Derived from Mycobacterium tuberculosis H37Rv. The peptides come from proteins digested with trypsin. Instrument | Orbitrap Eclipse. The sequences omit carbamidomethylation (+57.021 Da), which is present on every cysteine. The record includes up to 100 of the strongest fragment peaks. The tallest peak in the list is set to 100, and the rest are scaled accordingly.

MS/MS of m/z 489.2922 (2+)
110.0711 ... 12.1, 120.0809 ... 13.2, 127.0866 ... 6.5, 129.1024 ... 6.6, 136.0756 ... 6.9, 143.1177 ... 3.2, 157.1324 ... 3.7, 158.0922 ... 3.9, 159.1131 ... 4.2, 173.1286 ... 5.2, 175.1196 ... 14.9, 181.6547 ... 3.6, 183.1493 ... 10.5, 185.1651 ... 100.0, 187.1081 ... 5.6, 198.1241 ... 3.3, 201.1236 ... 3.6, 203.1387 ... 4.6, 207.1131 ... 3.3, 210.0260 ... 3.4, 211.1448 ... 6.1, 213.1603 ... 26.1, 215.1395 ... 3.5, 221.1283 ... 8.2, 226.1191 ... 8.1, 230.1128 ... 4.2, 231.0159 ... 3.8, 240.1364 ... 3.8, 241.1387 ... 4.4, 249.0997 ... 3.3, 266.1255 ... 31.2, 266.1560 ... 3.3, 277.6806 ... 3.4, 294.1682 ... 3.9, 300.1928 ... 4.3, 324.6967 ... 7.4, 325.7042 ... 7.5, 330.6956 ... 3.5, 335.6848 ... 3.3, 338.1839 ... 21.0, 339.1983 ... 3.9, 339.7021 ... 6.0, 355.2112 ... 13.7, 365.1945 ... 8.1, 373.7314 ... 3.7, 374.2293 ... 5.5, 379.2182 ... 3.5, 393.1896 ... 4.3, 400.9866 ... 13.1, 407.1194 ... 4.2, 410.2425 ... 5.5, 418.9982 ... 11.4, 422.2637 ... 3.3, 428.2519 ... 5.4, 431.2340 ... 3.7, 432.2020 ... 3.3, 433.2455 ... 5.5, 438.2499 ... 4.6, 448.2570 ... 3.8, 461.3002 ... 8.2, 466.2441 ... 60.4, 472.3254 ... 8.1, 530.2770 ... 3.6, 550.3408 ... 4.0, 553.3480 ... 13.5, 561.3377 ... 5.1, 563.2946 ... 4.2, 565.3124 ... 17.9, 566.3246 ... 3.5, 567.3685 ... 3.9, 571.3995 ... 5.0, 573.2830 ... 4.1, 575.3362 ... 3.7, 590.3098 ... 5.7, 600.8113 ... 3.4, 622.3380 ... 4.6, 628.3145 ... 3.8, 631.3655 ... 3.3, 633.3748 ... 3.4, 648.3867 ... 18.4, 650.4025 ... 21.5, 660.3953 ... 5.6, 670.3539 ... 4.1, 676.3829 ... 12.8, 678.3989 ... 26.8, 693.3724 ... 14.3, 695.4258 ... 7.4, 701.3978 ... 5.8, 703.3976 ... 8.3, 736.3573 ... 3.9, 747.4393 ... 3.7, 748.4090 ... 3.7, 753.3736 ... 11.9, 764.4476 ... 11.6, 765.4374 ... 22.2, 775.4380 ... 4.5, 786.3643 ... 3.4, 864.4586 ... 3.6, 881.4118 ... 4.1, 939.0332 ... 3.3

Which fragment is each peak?
y2 = 203.1387 | y3 = 300.1928 | y4 = 428.2519 | y5 = 565.3124 | y7 = 765.4374 | b2 = 213.1603 | b5 = 550.3408 | b6 = 678.3989 | b6++ = 339.7021 | b7 = 775.4380 | y4-H2O = 410.2425 | y7-NH3 = 748.4090 | b6-H2O = 660.3953 | b6-H2O++ = 330.6956 | b7-H2O++ = 379.2182 | a2 = 185.1651 | a6 = 650.4025 | int(TVH) = 338.1839 | int(VHQ) = 365.1945 | int(TVHQ) = 466.2441 | imm(H) = 110.0711

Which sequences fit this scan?
LVTVHQPIA [99%]

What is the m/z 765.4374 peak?
Ion y7 is the peak at m/z 765.4374: the last 7 residues (TVHQPIA), charge 1+.

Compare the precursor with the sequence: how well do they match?
By calculation the m/z is 489.2926, which means an error of -0.7 ppm.

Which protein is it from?
Urease subunit gamma (ureA, P9WFE7), residues 92 to 100.